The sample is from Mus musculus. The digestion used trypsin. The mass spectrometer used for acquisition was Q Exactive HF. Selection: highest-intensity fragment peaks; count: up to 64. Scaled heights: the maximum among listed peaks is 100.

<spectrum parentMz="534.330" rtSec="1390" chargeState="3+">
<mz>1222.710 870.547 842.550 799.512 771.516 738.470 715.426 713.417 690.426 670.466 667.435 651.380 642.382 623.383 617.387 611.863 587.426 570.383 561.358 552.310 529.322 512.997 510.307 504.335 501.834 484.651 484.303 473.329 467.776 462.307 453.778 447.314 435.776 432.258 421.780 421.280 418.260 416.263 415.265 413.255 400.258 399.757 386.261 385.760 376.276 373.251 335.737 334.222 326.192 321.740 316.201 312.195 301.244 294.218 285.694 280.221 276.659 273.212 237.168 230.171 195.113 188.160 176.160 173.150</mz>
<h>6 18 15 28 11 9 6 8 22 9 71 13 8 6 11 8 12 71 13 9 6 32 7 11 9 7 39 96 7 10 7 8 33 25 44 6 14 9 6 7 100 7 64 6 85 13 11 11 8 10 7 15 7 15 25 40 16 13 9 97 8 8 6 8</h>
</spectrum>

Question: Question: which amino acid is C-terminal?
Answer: That is lysine (K).

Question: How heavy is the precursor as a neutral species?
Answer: Taking the proton mass 1.00728 off the m/z and then multiplying by 3 gives 1599.968 Da.

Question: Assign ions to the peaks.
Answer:
mz,ion
376.276,y1 +K[TMT6plex]
473.329,y2 +P
237.168,y2^2+
570.383,y3 +P
285.694,y3^2+
667.435,y4 +P
334.222,y4^2+
738.470,y5 +A
587.426,b1 +[TMT6plex]-K[TMT6plex]
294.218,b1^2+
432.258,b3^2+ +M[Oxidation]E
467.776,b4^2+ +A
670.466,b2-CH4SO
799.512,b3-CH4SO
870.547,b4-CH4SO
512.997,p-CH4SO^3+
230.171,cleaved tag

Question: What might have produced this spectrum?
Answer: [TMT6plex]-K[TMT6plex]M[Oxidation]EAPPPK[TMT6plex]
Probability correct: 99%

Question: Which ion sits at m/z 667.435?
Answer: At m/z 667.435 the ion is y4, which denotes the last 4 residues (PPPK), charge 1+.

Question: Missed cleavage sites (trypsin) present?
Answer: Uncut after K1; total 1.